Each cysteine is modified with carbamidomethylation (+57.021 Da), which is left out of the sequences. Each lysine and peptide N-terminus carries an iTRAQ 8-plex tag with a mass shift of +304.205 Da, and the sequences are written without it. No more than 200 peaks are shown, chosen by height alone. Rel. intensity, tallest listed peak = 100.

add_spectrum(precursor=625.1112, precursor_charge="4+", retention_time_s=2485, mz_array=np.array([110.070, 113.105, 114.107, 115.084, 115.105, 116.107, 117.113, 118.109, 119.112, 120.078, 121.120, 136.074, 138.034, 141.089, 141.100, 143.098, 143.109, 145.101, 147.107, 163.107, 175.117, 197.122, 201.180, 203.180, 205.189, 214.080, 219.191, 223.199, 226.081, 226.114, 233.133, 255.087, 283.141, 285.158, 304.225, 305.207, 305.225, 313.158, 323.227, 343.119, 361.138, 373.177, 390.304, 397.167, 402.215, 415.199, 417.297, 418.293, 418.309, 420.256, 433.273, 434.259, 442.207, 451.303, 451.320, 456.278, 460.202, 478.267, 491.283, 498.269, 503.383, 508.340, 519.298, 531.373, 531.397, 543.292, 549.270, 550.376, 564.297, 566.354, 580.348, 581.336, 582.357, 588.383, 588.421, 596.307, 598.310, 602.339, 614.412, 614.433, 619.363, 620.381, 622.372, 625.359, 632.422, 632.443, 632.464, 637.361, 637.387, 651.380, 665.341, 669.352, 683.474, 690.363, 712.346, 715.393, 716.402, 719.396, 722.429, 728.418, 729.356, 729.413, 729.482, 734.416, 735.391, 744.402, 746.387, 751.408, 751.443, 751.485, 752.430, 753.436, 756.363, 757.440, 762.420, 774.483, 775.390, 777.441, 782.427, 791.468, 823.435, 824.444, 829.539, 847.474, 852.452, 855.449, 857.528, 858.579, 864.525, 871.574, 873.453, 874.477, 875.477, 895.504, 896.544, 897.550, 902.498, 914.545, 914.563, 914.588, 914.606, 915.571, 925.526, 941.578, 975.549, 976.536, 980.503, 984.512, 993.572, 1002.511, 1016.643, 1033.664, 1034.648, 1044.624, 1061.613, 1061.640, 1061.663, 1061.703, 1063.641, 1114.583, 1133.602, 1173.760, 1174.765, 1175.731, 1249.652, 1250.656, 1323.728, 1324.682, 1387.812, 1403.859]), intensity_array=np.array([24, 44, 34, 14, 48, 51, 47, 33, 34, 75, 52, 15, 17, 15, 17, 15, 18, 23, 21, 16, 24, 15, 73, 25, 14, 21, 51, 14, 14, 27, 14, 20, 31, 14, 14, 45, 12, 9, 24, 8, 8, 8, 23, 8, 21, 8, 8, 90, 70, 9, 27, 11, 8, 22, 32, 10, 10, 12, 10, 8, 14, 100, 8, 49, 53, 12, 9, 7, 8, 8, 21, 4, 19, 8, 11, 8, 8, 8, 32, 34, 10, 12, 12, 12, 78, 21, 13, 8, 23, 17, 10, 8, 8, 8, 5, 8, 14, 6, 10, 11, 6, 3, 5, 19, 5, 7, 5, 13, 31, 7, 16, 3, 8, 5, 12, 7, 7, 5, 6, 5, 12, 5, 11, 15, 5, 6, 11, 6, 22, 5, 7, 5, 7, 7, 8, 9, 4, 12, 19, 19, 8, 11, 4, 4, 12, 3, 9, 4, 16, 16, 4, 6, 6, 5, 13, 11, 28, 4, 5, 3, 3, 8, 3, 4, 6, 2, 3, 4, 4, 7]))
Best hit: ILTPQGFISGSVEINEGK 99%
Mods: only the fixed ones
Theoretical neutral mass: 2496.4049 Da
Mass error: +4.3 ppm
Bonds covered: 13 of 17
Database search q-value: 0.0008
Peak assignments: y1 451.320 | y2 508.340 | y3 637.387 | y5 864.525 | y6 993.572 | y10 1323.728 | b1 418.293 | b2 531.373 | b3 632.422 | b4 729.482 | b5 857.528 | b6 914.563 | b7 1061.640 | y3-H2O 619.363 | y5-NH3 847.474 | y6-H2O 975.549 | y6-NH3 976.536 | y8-H2O^2 581.336 | b3-H2O 614.412 | b6-H2O 896.544 | b6-NH3 897.550 | b7-NH3 1044.624 | b11-H2O 1387.812 | a1 390.304 | a2 503.383 | int. PQG 283.141 | int. PQGFI 543.292 | reporter ion 113.105 | reporter ion 114.107 | reporter ion 115.105 | reporter ion 116.107 | reporter ion 117.113 | reporter ion 118.109 | reporter ion 119.112 | reporter ion 121.120 | b6 isotope 915.571

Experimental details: Origin (species): Arachis hypogaea. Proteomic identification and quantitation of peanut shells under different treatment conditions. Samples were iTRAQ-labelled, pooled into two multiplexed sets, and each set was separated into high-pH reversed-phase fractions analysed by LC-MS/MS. Conditions of this sample: run type: fraction series; material: shell; extract: high-pH reversed-phase peptide fraction; itraq channels: mixed treatment conditions. The sample was digested using trypsin. For these measurements the instrument was TripleTOF 5600.